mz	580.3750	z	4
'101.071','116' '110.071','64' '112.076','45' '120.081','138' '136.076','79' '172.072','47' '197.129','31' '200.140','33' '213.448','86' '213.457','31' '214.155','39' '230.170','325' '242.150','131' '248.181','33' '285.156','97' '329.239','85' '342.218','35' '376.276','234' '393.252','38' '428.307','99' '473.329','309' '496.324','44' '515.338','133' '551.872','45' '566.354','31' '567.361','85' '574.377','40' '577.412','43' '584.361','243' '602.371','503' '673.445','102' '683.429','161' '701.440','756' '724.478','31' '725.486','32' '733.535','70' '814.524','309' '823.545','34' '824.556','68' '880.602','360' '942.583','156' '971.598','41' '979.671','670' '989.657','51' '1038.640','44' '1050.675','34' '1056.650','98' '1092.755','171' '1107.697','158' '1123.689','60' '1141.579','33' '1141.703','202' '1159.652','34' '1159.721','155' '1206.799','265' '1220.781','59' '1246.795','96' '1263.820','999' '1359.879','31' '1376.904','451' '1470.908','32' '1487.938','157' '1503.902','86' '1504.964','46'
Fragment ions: y1 at 376.276; y2 at 733.535; y3 at 880.602; y4 at 979.671; y5 at 1092.755; y6 at 1206.799; y7 at 1263.820; y8 at 1376.904; y9 at 1504.964; b1 at 329.239; b2 at 428.307; b3 at 515.338; b4 at 602.371; b5 at 701.440; b6 at 814.524; b7 at 942.583; y7-NH3 at 1246.795; y8-NH3 at 1359.879; y9-NH3 at 1487.938; b4-H2O at 584.361; b5-H2O at 683.429; b8-NH3 at 1038.640; a4 at 574.377; a5 at 673.445; internal-GN at 172.072; internal-LQ-CO at 214.155; internal-LQ at 242.150; internal-LGN at 285.156; Imm-Q at 101.071; Imm-F at 120.081; tag ion at 230.170
Proposed peptides:
- (tmt)-VVSSVLQLGNIVFK(tmt)K(tmt), confident
Modified residues: a TMT 6/10/11-plex tag on the N-terminus, a TMT 6/10/11-plex tag on K14 and a TMT 6/10/11-plex tag on K15; Elemental formula: C100[13C]12H191N22[15N]3O26; Calculated mass: 2317.4706 Da; Mass error: +0.1 ppm; Matched intensity: 76%; Species: Homo sapiens; Measured neutral mass: 2317.471 Da; Order not fixed by the main ion series: none

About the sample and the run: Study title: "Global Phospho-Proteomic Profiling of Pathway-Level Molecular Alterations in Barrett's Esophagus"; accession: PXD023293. This one is from Homo sapiens. Experimental condition: material: esophageal biopsy; multiplexed: Barrett's esophagus, paired adjacent normal and non-Barrett's control biopsies. Protease used: trypsin. Spectra were acquired on Q Exactive HF-X. Fragment m/z values are singly charged equivalents where a charge could be assigned, and as recorded otherwise.